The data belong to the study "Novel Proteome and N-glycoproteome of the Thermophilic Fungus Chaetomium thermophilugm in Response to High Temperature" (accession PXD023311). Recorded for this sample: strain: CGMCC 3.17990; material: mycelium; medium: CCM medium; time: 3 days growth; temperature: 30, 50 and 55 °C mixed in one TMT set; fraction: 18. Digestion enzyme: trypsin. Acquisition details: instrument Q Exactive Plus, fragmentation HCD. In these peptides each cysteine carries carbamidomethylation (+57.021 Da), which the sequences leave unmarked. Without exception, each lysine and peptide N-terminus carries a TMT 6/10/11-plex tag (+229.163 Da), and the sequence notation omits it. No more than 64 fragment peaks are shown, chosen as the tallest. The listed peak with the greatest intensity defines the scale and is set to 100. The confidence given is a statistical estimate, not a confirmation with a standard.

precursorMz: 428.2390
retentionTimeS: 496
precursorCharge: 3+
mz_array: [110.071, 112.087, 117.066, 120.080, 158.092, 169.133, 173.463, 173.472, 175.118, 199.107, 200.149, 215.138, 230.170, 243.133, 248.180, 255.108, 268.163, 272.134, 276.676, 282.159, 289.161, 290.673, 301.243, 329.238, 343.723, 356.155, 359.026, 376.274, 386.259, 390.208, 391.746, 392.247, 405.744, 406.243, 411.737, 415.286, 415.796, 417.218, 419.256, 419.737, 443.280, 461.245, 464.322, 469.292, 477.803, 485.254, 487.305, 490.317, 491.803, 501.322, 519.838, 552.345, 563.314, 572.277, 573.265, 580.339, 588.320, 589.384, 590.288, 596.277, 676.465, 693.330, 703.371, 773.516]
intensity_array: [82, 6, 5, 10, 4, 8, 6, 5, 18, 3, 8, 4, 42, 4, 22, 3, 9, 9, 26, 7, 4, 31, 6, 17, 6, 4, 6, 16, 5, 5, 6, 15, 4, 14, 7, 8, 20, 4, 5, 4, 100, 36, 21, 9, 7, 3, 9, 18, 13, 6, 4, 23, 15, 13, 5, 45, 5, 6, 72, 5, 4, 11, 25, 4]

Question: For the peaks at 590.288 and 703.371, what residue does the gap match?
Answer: Peak-to-peak difference 113.083; matches leucine or isoleucine (L/I), residue mass 113.084.

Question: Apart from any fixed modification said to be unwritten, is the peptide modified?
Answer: Negative.

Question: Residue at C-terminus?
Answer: Arginine, written R.

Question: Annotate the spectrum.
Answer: 110.071: imm H, 112.087: imm R-NH3, 158.092: y1-NH3, 175.118: y1, 215.138: internal LE-CO, 230.170: whole tag, 243.133: internal LE, 272.134: y2-NH3, 282.159: b3-NH3^2+, 289.161: y2, 290.673: b3^2+, 301.243: a1, 329.238: b1, 390.208: y3, 411.737: b5^2+, 415.286: a2, 443.280: b2, 461.245: y4, 552.345: a3, 563.314: b3-NH3, 572.277: y5-H2O, 573.265: y5-NH3, 580.339: b3, 590.288: y5, 703.371: y6

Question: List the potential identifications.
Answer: VNHLEATNR
Assignment confidence: confident

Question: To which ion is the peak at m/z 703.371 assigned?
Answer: The peak at m/z 703.371 is y6: the last 6 residues (LEATNR), charge 1+.